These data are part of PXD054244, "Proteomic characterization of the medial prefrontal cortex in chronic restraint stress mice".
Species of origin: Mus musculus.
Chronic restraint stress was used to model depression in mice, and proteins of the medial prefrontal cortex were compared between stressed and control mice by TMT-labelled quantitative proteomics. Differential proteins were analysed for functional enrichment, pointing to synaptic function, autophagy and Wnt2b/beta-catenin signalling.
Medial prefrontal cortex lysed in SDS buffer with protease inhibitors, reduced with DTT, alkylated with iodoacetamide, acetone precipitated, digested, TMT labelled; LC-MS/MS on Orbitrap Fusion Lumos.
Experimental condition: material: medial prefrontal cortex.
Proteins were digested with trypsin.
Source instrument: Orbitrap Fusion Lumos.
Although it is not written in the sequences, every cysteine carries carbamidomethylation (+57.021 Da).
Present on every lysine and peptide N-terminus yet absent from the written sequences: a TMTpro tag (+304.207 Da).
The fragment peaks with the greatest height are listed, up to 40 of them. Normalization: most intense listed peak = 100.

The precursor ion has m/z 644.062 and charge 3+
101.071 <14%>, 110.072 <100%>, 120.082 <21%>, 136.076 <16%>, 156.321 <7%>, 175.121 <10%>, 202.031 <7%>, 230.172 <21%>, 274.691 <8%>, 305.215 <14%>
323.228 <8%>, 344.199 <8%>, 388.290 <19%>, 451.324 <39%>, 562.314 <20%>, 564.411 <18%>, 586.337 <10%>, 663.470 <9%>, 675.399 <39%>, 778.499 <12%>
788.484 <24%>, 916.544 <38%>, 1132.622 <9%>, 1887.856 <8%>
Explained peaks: {"451.324": "y(1)", "564.411": "y(2)", "663.470": "y(3)", "778.499": "y(4)", "562.314": "b(2)", "675.399": "b(3)", "788.484": "b(4)", "916.544": "b(5)", "101.071": "Q immonium", "110.072": "H immonium", "305.215": "intact tag"}
Candidates:
- QEILQHVDVIK [99%]
Mods: only the fixed ones | Intensity explained: 68% | Backbone bonds with an ion: 8 of 10 | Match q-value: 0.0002 | From protein: Alpha-N-acetylneuraminate alpha-2,8-sialyltransferase ST8SIA3 (St8sia3, Q64689) | Residues: 102-112 | Taxon: Mus musculus | Measured neutral mass: 1929.164 Da